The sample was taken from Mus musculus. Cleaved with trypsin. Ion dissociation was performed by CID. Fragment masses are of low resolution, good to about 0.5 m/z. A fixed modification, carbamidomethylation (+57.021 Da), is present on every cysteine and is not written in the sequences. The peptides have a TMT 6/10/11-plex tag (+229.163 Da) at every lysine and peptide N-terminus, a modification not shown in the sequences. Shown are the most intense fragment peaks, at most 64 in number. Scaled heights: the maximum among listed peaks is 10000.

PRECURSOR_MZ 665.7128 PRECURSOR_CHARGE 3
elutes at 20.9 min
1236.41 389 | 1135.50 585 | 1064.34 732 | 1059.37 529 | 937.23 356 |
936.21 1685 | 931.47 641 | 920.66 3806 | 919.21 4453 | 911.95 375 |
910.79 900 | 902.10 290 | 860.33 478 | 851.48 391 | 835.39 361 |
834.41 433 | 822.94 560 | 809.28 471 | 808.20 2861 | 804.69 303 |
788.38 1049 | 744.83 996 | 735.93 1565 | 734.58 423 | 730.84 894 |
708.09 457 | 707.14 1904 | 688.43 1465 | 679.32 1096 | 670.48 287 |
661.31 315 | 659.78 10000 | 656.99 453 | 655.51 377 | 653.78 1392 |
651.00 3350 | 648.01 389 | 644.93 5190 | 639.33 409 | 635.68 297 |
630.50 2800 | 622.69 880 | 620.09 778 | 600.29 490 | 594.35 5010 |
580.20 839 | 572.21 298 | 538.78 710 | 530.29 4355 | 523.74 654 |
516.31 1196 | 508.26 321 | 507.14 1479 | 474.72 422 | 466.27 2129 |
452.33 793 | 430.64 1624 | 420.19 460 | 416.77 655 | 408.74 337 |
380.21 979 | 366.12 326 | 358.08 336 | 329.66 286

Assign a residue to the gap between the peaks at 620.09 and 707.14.
A residue mass of 87.03, that of serine (S), matches the observed gap of 87.05.

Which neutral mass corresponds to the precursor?
1994.117 Da, from (m/z − 1.00728) × 3.

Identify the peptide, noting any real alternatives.
KATTAQQTSLSSGTR, probability 99%

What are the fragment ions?
420.19 -> y4, 507.14 -> y5, 620.09 -> y6, 707.14 -> y7, 808.20 -> y8, 936.21 -> y9, 1064.34 -> y10, 1135.50 -> y11, 1236.41 -> y12, 329.66 -> b2++, 380.21 -> b3++, 430.64 -> b4++, 931.47 -> b5, 466.27 -> b5++, 1059.37 -> b6, 530.29 -> b6++, 594.35 -> b7++, 644.93 -> b8++, 688.43 -> b9++, 744.83 -> b10++, 788.38 -> b11++, 910.79 -> b14++, 679.32 -> b9-H2O++, 735.93 -> b10-H2O++, 659.78 -> precursor-H2O+++, 508.26 -> y5 isotope, 708.09 -> y7 isotope, 809.28 -> y8 isotope, 937.23 -> y9 isotope

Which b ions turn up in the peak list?
b2, b3, b4, b5, b6, b7, b8, b9, b10, b11 and b14.

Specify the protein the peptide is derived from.
SURP and G-patch domain-containing protein 2 (Sugp2, Q8CH09), residues 678 to 692.

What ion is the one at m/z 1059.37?
You are looking at b6 at m/z 1059.37, which corresponds to the first 6 residues (KATTAQ), charge 1+.

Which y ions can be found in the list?
y4, y5, y6, y7, y8, y9, y10, y11 and y12.